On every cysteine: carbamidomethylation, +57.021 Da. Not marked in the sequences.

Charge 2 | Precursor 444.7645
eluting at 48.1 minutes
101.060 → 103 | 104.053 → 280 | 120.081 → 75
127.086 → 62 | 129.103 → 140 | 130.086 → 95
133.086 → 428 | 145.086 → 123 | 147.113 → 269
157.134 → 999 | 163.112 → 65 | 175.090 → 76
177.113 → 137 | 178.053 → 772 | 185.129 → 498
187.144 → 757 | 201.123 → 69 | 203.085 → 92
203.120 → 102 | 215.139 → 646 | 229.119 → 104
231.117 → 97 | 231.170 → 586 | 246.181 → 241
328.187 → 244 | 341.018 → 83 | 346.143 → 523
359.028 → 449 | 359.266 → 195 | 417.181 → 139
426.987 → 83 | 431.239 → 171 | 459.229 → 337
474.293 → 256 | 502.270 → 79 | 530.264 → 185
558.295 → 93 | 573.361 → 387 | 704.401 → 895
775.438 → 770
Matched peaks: a2 (157.134) | y6 (704.401) | y7 (775.438) | int MVD (346.143) | b2 (185.129) | y5 (573.361) | int MVDL (459.229) | immonium M (104.053) | y1 (147.113) | y4 (474.293) | int VDL (328.187) | y2 (246.181) | y3 (359.266) | b5 (530.264) | y1-H2O (129.103) | int AMVD (417.181) | int DL (229.119) | int MV-CO (203.120) | int MV (231.117) | y1-NH3 (130.086) | int AM (203.085) | a5 (502.270) | int AM-CO (175.090) | int DL-CO (201.123)
Leading candidate: LAMVDLVK [near certain]
Chemical formula: C40H73N9O11S
Calculated monoisotopic mass: 887.5150 Da
Precursor error: -0.6 ppm
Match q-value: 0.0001
Precursor neutral mass: 887.514 Da
Order taken from the database: none

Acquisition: The digesting enzyme was trypsin. Spectra were acquired by HCD fragmentation; the instrument was Q Exactive.